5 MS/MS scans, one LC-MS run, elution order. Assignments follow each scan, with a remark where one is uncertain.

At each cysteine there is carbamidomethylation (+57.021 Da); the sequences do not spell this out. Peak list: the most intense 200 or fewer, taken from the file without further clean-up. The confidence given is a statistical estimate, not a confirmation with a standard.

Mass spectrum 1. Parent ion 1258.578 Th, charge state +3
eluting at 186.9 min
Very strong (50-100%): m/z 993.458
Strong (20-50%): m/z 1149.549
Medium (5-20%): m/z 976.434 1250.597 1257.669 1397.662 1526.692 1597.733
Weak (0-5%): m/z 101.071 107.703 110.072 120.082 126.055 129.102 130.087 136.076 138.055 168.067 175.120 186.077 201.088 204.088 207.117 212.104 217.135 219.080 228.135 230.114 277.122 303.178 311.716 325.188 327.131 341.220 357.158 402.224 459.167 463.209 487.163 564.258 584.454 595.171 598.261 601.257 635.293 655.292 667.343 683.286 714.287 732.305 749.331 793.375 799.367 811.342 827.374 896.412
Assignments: 175.120 is y1+ +R | 303.178 is y2+ +Q | 463.209 is y3+ +C | 564.258 is y4+ +T | 635.293 is y5+ +A | 749.331 is y6+ +N | 896.412 is y7+ +F | 993.458 is y8+ +P | 1149.549 is y10+ +GV | 1250.597 is y11+ +T | 1397.662 is y12+ +F | 1526.692 is y13+ +E | 1597.733 is y14+ +A | 799.367 is y14++ | 228.135 is b2+ +LN | 341.220 is b3+ +I | 667.343 is b6+ +PND | 827.374 is b7+ +C | 732.305 is y6-NH3+ | 976.434 is y8-NH3+ | 201.088 is internal AE | 212.104 is internal PN | 219.080 is internal M[+15.9949]A | 230.114 is internal QT | 325.188 is internal NIP | 327.131 is internal PND | 357.158 is internal CPV | 487.163 is internal PNDC | 683.286 is internal PNDCPV | 101.071 is Q immonium | 120.082 is F immonium
Leading candidate: LNIPNDCPVQQEQTNFQM[+15.9949]AEFTGVPFNATCQR at M+3 (likely); LNIPNDCPVQQEQTN[+0.9840]FQM[+15.9949]AEFTGVPFNATCQR at M+2 (unlikely)
Deamidation and a 13C precursor both add about 1 Da.

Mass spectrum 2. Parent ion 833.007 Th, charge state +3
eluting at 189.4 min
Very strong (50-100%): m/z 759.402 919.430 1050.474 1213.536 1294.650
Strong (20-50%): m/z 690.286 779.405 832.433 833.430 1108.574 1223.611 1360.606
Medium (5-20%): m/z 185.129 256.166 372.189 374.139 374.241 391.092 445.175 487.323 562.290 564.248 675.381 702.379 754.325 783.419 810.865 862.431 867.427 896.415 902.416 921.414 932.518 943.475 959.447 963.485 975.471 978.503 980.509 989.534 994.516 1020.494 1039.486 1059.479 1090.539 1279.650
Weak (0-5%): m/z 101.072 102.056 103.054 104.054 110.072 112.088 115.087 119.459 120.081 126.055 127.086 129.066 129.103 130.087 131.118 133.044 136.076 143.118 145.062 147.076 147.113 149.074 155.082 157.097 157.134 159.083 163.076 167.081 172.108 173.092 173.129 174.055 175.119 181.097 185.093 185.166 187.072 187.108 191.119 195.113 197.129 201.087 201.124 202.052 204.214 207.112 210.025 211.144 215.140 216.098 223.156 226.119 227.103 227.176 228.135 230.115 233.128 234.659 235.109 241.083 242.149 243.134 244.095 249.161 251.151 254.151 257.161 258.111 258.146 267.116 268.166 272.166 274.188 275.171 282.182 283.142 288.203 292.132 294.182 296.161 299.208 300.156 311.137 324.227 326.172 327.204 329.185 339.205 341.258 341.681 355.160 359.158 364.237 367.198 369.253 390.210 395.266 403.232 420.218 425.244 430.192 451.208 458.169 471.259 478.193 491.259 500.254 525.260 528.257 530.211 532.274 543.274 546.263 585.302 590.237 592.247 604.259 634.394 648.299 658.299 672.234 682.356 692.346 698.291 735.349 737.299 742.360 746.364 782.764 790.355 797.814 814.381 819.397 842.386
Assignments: 175.119 is y1+ +R | 274.188 is y2+ +V | 403.232 is y3+ +E | 532.274 is y4+ +E | 702.379 is y6+ +GL | 759.402 is y7+ +G | 919.430 is y8+ +C | 1050.474 is y9+ +M | 1213.536 is y10+ +Y | 1360.606 is y11+ +F | 187.072 is b2+ +GE | 257.161 is y2-NH3+ | 672.234 is b6-H2O+ | 211.144 is internal LP | 215.140 is internal LE-CO | 227.103 is internal PE | 228.135 is internal GGL | 243.134 is internal LE | 300.156 is internal GLE | 326.172 is internal DLP | 374.139 is internal PEM[+15.9949] | 391.092 is internal CDD | 445.175 is internal PEM[+15.9949]A | 592.247 is internal PEM[+15.9949]AF | 102.056 is E immonium | 104.054 is M immonium | 112.088 is R-NH3 immonium | 120.081 is F immonium | 133.044 is C(cam) immonium | 136.076 is Y immonium
Leading candidate: GECDDLPEM[+15.9949]AFYMCGGLEEVR at M+3 (confident)

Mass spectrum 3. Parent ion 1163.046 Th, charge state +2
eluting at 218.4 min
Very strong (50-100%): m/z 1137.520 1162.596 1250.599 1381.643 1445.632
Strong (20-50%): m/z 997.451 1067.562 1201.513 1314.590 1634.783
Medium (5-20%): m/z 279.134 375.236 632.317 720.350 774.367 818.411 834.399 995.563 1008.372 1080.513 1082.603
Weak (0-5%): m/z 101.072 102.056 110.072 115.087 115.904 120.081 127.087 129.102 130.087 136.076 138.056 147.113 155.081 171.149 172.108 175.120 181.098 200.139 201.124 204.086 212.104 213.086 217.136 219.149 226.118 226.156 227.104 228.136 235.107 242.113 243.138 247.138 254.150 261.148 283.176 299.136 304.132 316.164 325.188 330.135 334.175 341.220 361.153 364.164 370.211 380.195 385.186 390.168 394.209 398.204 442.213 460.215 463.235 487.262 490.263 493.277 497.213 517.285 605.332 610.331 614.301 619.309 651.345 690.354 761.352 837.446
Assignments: 175.120 is y1+ +R | 375.236 is y3+ +SI | 490.263 is y4+ +D | 619.309 is y5+ +E | 720.350 is y6+ +T | 834.399 is y7+ +N | 997.451 is y8+ +Y | 1201.513 is y10+ +GM[+15.9949] | 1314.590 is y11+ +L | 1445.632 is y12+ +M | 334.175 is b3+ +VFS | 1137.520 is y10-CH4SO+ | 1250.599 is y11-CH4SO+ | 1381.643 is y12-CH4SO+ | 1634.783 is y15-CH4SO+ | 316.164 is b3-H2O+ | 463.235 is b4-H2O+ | 761.352 is b8-H2O+ | 219.149 is a2+ | 212.104 is internal GPG | 242.113 is internal SGP | 254.150 is internal PGV | 299.136 is internal SGPG | 102.056 is E immonium | 120.081 is F immonium | 136.076 is Y immonium
Leading candidate: VFSFSGPGVMLGM[+15.9949]YNTEDSIR at M+2 (confident)

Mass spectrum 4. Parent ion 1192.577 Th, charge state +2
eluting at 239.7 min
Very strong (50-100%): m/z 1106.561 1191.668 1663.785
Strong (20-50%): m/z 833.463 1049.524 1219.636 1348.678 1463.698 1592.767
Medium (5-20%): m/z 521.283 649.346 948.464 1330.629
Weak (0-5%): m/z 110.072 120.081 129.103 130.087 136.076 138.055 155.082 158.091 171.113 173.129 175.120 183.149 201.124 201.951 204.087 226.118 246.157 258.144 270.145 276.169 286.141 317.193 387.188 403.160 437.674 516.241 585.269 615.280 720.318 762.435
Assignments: 175.120 is y1+ +R | 246.157 is y2+ +A | 317.193 is y3+ +A | 521.283 is y5+ +GF | 649.346 is y6+ +Q | 762.435 is y7+ +L | 833.463 is y8+ +A | 1049.524 is y10+ +TD | 1106.561 is y11+ +G | 1219.636 is y12+ +L | 1348.678 is y13+ +E | 1463.698 is y14+ +D | 1592.767 is y15+ +E | 1663.785 is y16+ +A | 201.124 is b2+ +TV | 387.188 is b4+ +AD | 158.091 is y1-NH3+ | 516.241 is b5-H2O+ | 173.129 is a2+ | 171.113 is internal VA | 258.144 is internal SVA | 286.141 is internal VAD | 120.081 is F immonium
Leading candidate: TVADFSVAEDELGTDALQGFAAR at M+1 (confident)

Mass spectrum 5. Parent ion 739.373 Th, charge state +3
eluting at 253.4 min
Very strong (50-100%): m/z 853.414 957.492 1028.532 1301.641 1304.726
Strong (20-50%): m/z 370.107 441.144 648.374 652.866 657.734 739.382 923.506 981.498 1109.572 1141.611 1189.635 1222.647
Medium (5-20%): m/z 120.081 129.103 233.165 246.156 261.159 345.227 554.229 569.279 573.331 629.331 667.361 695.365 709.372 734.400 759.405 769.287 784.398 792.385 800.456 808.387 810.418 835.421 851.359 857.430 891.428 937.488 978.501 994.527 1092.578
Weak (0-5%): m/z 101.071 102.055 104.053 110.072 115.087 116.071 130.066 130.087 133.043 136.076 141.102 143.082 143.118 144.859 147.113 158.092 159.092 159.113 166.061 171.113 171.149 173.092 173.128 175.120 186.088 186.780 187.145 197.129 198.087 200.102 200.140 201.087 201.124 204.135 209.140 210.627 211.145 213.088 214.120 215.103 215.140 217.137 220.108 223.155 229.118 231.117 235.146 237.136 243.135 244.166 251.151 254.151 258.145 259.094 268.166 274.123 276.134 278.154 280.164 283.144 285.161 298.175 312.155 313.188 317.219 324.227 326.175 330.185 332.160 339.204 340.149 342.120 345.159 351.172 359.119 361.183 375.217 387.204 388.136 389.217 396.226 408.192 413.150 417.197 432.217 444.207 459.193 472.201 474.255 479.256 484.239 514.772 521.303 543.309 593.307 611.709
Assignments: 175.120 is y1+ +R | 246.156 is y2+ +A | 361.183 is y3+ +D | 432.217 is y4+ +A | 569.279 is y5+ +H | 810.418 is y8+ +AGL | 957.492 is y9+ +F | 1028.532 is y10+ +A | 514.772 is y10++ | 1141.611 is y11+ +L | 1301.641 is y12+ +C | 330.185 is b3+ +VVM | 158.092 is y1-NH3+ | 276.134 is y5-H2O++ | 171.149 is a2+ | 345.159 is internal CLA | 359.119 is internal DEN | 387.204 is internal LCL | 389.217 is internal FAGL | 472.201 is internal LDEN | 102.055 is E immonium | 104.053 is M immonium | 110.072 is H immonium | 120.081 is F immonium | 133.043 is C(cam) immonium
Leading candidate: VVMLDENLCLAFAGLHADAR at M+1 (probable); VVMLDEN[+0.9840]LCLAFAGLHADAR (unlikely)
Deamidation and a 13C precursor both add about 1 Da.

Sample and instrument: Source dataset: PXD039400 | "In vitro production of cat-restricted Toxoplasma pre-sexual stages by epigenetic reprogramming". Species in the dataset: Homo sapiens and Toxoplasma gondii RH. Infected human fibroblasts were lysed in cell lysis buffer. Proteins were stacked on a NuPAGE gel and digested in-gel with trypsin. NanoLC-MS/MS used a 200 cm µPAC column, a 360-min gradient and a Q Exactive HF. Experimental condition: strain: RH AP2XII-1 mAID / AP2XI-2 mAID; material: infected human foreskin fibroblast cells; genotype: AP2XII-1 and AP2XI-2 conditional double knockdown (auxin-inducible degron); treatment: indole-3-acetic acid (AP2 depletion); time: 48 h; medium: DMEM with 10% fetal bovine serum. For digestion, trypsin was used. The instrument used was Q Exactive HF.